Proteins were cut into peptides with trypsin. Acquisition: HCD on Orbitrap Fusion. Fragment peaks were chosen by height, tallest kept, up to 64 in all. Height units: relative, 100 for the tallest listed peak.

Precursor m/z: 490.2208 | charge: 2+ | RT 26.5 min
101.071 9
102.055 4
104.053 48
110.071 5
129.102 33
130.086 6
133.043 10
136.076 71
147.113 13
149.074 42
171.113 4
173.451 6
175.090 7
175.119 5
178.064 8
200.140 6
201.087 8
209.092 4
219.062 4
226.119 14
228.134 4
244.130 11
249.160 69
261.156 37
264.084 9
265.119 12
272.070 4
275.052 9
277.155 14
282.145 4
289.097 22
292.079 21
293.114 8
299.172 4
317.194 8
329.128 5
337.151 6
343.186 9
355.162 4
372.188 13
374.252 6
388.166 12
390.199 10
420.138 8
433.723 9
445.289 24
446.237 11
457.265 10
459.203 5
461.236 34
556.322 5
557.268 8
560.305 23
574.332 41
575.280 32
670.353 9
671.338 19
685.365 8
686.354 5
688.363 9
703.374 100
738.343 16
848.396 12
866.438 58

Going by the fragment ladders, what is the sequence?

Precursor record: m/z 490.2208 | charge 2+ | neutral mass 978.427 Da.

y series (read from the C-terminus; start 19.018, water plus a proton):
y1 147.113: +128.095 = K
y2 261.156: +114.043 = N
y3 390.199: +129.043 = E
y4 461.236: +71.037 = A
y5 560.305: +99.069 = V
y6 688.363: +128.058 = Q
y7 848.396: +160.033 = C(+57.02)
MH+ minus the last y ion: 131.04 = M

b series, read from the N-terminus, beginning at a proton (1.007):
b2 292.079: +291.072 = a gap, perhaps C(+57.02) + M
b3 420.138: +128.059 = Q

Matched peptide: MC[+57.0215]QVAENK. Calculated mass: 978.426 Da.

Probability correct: 0.99
Fragment ions:
ion	m/z
y1	147.113
y2	261.156
y3	390.199
y4	461.236
y5	560.305
y6	688.363
y7	848.396
b2	292.079
b3	420.138
y1-H2O	129.102
y1-NH3	130.086
y2-NH3	244.130
y3-H2O	372.188
y6-H2O	670.353
y6-NH3	671.338
a2	264.084
internal-QVA	299.172
internal-C[+57.0215]QV	388.166
internal-C[+57.0215]QVA	459.203
immonium Q	101.071
immonium E	102.055
immonium M	104.053
immonium C(cam)	133.043